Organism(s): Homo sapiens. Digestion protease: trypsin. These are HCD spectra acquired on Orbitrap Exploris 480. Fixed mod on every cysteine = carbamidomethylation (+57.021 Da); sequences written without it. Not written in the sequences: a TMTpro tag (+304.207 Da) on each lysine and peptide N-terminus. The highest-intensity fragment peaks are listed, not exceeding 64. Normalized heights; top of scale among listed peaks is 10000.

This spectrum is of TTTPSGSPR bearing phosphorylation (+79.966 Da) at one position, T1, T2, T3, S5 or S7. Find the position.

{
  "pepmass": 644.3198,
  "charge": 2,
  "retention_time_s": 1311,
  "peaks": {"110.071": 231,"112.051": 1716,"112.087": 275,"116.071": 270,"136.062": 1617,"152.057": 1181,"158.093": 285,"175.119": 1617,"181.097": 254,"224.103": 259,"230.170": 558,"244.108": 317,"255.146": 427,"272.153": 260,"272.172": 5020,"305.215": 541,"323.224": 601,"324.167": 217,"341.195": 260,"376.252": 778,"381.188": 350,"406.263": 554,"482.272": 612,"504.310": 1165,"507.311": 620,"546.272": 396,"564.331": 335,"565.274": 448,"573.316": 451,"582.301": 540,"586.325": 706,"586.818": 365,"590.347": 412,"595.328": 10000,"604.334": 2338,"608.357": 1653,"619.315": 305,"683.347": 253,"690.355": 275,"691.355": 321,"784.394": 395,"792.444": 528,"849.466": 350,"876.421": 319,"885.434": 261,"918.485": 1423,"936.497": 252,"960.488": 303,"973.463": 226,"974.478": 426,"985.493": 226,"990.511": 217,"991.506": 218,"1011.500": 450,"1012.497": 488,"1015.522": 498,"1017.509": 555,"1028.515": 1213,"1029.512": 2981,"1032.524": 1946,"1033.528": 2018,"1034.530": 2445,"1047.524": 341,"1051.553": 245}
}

The modification is located at S7, i.e. TTTPSGS[Phospho]PR. The signal assigned to b5 at 792.444 and b6 at 849.466 is compatible with S7 and not with S5. A fit to b3 at 608.357, b5 at 792.444 and b6 at 849.466 is obtained with S7 and not with T3. What is seen for b2 at 507.311, b3 at 608.357 and b5 at 792.444 fits S7 and does not fit T2.

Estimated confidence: confident, 99%
Fragment assignments: y1 +R (175.12), y2 +P (272.17), b1 +T (406.26), b2 +T (507.31), b3 +T (608.36), b5 +PS (792.44), b6 +G (849.47), y1-NH3 (158.09), y2-NH3 (255.15), y3-H3PO4 (341.20), y6-H3PO4 (582.30), y7-H3PO4 (683.35), y8-H3PO4 (784.39), b3-H2O (590.35), b7-H3PO4 (918.49), prec-H3PO4²⁺ (595.33), Imm-R-NH3 (112.09), whole tag (305.22)